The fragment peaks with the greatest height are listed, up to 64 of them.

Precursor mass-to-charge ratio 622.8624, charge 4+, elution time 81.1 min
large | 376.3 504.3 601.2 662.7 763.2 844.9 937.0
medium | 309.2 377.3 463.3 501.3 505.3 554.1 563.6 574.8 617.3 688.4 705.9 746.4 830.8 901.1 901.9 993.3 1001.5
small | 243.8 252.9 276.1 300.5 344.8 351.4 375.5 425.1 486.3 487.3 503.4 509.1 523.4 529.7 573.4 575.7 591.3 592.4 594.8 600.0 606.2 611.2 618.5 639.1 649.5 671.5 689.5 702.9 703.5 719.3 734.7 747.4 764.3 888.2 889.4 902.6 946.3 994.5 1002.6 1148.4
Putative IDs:
1) (tmt)-YPTVHEIEVIGGYLALQK(tmt) | almost certain
Molecular formula: C111[13C]8H188N24[15N]2O31; Calculated monoisotopic mass: 2487.4143 Da; Protein match: Taperin (TPRN, Q4KMQ1); Location: 546-563; Species: Homo sapiens; Observed mass: 2487.420 Da; Stretches of unproven order: Y1-T3, V4-V9
Assigned peaks:
- y3(2+), 309.2
- y4(2+), 344.8
- y1, 376.3
- y1+i, 377.3
- y2-18, 486.3
- y2-17, 487.3
- y2, 504.3
- y2+i, 505.3
- b3, 591.3
- y3, 617.3
- y3+i, 618.5
- b9(2+), 649.5
- y4, 688.4
- y4+i, 689.5
- b10(2+), 705.9
- b12(2+), 763.2
- b13(2+), 844.9
- b14(2+), 901.1
- b15(2+), 937.0

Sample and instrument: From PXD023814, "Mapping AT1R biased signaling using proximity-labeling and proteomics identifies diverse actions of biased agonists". The sample under study is from Homo sapiens. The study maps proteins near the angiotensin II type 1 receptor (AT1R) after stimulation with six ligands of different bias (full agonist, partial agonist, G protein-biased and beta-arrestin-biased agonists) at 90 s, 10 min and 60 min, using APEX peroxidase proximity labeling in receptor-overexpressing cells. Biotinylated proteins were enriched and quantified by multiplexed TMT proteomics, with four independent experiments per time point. Sample conditions: material: cells (streptavidin-enriched proximity-labeled proteins); genotype: doxycycline-inducible AT1R-APEX overexpression; extract: biotin-streptavidin enrichment; method: TMT multiplexed labeling, Orbitrap. Proteins were digested with trypsin. The technique used to fragment the peptides was CID. Fragments were measured at unit resolution, so match them within 0.5 m/z.